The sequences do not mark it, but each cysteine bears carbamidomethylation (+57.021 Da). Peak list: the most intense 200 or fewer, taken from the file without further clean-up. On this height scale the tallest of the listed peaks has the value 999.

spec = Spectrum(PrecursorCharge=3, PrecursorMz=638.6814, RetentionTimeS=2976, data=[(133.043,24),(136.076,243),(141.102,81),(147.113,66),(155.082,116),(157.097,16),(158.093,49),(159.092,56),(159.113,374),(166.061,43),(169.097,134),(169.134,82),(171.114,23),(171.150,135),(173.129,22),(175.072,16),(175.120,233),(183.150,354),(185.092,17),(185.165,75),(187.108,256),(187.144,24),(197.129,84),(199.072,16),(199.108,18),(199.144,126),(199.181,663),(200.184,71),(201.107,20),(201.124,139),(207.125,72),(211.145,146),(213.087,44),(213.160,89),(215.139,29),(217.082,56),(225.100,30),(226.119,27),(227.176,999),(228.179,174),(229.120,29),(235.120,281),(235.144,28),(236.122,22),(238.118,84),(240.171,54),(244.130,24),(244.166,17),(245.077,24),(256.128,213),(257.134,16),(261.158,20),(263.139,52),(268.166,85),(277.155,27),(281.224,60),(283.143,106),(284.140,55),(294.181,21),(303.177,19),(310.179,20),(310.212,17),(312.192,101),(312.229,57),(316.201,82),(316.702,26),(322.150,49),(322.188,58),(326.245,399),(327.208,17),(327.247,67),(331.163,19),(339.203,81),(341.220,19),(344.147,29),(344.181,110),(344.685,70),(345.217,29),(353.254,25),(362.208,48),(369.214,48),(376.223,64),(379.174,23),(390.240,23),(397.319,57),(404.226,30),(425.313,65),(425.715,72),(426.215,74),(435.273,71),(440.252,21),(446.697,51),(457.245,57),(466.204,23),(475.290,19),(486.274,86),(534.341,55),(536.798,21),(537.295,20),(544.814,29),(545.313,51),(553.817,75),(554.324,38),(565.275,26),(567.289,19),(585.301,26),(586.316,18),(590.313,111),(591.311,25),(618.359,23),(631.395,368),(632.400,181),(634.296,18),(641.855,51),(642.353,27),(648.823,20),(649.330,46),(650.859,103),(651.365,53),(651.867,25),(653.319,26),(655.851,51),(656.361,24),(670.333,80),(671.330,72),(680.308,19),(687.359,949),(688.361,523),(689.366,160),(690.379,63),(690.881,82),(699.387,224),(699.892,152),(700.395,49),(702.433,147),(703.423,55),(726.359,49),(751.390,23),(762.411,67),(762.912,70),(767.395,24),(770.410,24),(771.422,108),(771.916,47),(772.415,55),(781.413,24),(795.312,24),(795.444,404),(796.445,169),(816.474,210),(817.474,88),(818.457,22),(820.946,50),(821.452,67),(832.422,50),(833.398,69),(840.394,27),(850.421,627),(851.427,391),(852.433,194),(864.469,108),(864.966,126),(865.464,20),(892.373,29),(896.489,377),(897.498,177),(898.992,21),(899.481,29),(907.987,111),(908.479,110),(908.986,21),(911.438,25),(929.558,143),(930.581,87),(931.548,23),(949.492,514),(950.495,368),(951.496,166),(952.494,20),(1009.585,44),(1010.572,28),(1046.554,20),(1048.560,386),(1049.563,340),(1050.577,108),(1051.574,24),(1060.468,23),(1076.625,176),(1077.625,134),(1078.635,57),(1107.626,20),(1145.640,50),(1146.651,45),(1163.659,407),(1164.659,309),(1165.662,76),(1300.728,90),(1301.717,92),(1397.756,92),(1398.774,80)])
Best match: VSSVGSPHSFLNAPVLFR - high
PTMs: none
Calculated mass: 1913.0159 Da
Intensity explained: 29%
Bond coverage: 16 of 17
Source protein: Proton-coupled folate transporter (Slc46a1, Q6PEM8)
Measured neutral mass: 1913.022 Da
Assignments: [(1163.659, "y10"), (159.113, "a2"), (631.395, "y5"), (1164.659, "y10 13C"), (187.108, "b2"), (175.120, "y1"), (699.387, "y12 2+"), (256.128, "b3-H2O"), (816.474, "y7"), (632.400, "y5 13C"), (1076.625, "y9"), (699.892, "y12 2+ 13C"), (702.433, "y6"), (929.558, "y8"), (169.097, "b2-H2O"), (1077.625, "y9 13C"), (864.966, "y16 2+ 13C"), (907.987, "y17 2+"), (771.422, "y14 2+"), (864.469, "y16 2+"), (283.143, "int NAP"), (650.859, "y11 2+"), (1397.756, "y12"), (1300.728, "y11"), (817.474, "y7 13C"), (268.166, "int APV"), (316.201, "y5 2+"), (690.881, "y12-NH3 2+"), (1165.662, "y10 13C2"), (435.273, "y3"), (762.912, "y14-NH3 2+"), (762.411, "y14-H2O 2+"), (821.452, "y15 2+ 13C"), (690.379, "y12-H2O 2+"), (322.188, "y2"), (1078.635, "y9 13C2"), (534.341, "y4"), (651.365, "y11 2+ 13C"), (641.855, "y11-H2O 2+"), (1145.640, "y10-H2O"), (820.946, "y15 2+"), (322.150, "int SPH"), (700.395, "y12 2+ 13C2"), (158.093, "y1-NH3"), (1146.651, "y10-H2O 13C"), (899.481, "y17-NH3 2+"), (226.119, "int SVG-H2O"), (642.353, "y11-H2O 2+ 13C"), (316.702, "y5 2+ 13C"), (651.867, "y11 2+ 13C2"), (244.130, "int SVG"), (379.174, "int GSPH"), (865.464, "y16 2+ 13C2"), (331.163, "int SSVG"), (310.212, "int PVL"), (257.134, "b3-H2O 13C")]

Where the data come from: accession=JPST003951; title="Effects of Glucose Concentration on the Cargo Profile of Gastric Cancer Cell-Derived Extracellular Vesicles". Species sampled: Mus musculus. The sample: strain: GAN-KP gastric cancer cells; material: extracellular vesicles from conditioned medium. Proteins were cut into peptides with trypsin. Acquisition instrument: Q Exactive.